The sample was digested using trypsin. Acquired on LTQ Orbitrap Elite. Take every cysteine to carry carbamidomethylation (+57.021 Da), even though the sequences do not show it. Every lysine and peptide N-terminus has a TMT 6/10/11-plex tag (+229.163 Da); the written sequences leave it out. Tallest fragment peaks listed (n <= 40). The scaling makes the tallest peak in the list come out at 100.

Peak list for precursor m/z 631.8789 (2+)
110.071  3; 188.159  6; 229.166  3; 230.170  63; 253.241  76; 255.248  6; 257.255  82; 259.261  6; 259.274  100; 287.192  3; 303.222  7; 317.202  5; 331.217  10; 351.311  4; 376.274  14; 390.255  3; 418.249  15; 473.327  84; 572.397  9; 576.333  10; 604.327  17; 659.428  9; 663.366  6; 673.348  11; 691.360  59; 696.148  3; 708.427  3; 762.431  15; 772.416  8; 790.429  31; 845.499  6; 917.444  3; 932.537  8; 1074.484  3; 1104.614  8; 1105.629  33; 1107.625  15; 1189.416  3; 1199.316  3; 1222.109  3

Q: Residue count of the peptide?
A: It contains 7 residues.

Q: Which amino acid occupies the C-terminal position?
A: Lysine (K)

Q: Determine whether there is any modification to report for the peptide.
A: No, nothing to report.

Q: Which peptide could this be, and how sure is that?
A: TSWSVPK
How sure: 0.99

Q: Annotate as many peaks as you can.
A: y1 at 376.274 | y2 at 473.327 | y3 at 572.397 | y4 at 659.428 | y5 at 845.499 | y6 at 932.537 | b1 at 331.217 | b2 at 418.249 | b3 at 604.327 | b4 at 691.360 | b5 at 790.429 | b4-H2O at 673.348 | b5-H2O at 772.416 | a1 at 303.222 | a2 at 390.255 | a3 at 576.333 | a4 at 663.366 | a5 at 762.431 | intact tag at 230.170

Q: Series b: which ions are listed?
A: b1, b2, b3, b4 and b5.